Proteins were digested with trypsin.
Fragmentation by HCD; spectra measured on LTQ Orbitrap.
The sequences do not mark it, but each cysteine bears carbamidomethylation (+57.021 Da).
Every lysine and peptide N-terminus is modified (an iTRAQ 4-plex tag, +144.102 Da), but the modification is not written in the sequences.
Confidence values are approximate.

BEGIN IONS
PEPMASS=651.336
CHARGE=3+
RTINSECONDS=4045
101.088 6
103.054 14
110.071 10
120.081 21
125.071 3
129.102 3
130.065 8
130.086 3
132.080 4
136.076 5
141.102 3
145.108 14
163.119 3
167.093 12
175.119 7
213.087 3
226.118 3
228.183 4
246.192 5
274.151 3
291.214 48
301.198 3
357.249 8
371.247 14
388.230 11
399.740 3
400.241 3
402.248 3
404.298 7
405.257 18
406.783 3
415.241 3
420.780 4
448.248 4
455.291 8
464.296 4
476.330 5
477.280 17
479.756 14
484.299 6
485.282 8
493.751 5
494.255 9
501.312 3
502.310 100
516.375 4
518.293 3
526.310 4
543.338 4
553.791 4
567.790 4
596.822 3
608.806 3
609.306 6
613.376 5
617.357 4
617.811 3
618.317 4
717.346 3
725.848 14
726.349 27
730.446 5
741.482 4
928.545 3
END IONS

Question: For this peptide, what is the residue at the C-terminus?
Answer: Lysine, written K.

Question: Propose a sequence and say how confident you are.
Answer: ELRPWCFTTDPNK [confident]

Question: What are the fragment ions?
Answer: 502.310 is y3 | 291.214 is y1 | 120.081 is imm(F) | 405.257 is y2 | 725.848 is b10^2 | 145.108 is intact tag | 388.230 is y2-NH3 | 485.282 is y3-NH3 | 484.299 is y3-H2O | 493.751 is b6^2 | 526.310 is b3-NH3 | 618.317 is b8^2+i | 543.338 is b3 | 274.151 is b1 | 608.806 is b8-H2O^2 | 617.811 is b8^2 | 213.087 is internal-DP

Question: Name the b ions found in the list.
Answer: b1, b3, b6, b8 and b10.

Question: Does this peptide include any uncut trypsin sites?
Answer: None.

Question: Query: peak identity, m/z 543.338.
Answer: Peak m/z 543.338 -> b3: the first 3 residues (ELR), charge 1+.

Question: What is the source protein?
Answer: Plasminogen (PLG, P00747), residues 240 to 252.